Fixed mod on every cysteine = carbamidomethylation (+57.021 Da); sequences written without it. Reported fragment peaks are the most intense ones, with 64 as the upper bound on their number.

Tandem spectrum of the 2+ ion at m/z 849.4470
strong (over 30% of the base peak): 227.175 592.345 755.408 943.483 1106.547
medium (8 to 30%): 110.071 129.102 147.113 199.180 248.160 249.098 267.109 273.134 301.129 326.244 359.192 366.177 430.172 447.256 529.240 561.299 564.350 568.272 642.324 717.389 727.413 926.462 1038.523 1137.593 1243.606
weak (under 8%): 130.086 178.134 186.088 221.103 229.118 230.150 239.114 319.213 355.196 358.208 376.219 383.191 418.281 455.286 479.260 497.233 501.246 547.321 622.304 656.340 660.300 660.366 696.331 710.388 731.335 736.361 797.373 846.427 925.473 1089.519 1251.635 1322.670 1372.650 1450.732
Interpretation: LLVEHYPEGVNAQTK - high, 99%
Modifications: none; Chemical formula: C76H120N20O24; Calculated mass: 1696.8784 Da; Precursor error: +0.6 ppm; Taxon: Homo sapiens
Assignments:
147.113	y1
248.160	y2
376.219	y3
447.256	y4
561.299	y5
660.366	y6
717.389	y7
846.427	y8
943.483	y9
1106.547	y10
1243.606	y11
622.304	y11++
1372.650	y12
736.361	y13++
227.175	b2
326.244	b3
455.286	b4
592.345	b5
755.408	b6
1038.523	b9
1137.593	b10
1251.635	b11
1322.670	b12
1450.732	b13
129.102	y1-H2O
130.086	y1-NH3
230.150	y2-H2O
358.208	y3-H2O
925.473	y9-H2O
926.462	y9-NH3
1089.519	y10-NH3
199.180	a2
564.350	a5
727.413	a6
186.088	internal NA
229.118	internal VE
239.114	internal EH-CO
249.098	internal EH-H2O
267.109	internal EH
273.134	internal HY-CO
301.129	internal HY
366.177	internal VEH
383.191	internal PEGV
430.172	internal EHY
479.260	internal LVEH
497.233	internal PEGVN
529.240	internal VEHY
568.272	internal PEGVNA
110.071	imm. H

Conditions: Organism of origin: Homo sapiens. Conditions of this sample: clinical group: histologically normal; time: adult; material: testis; extract: basic reversed-phase peptide fractionation; method: basic reversed-phase fractionation, LTQ Orbitrap Elite; fraction: 09. Peptides were generated by digestion with trypsin. Fragmented by HCD.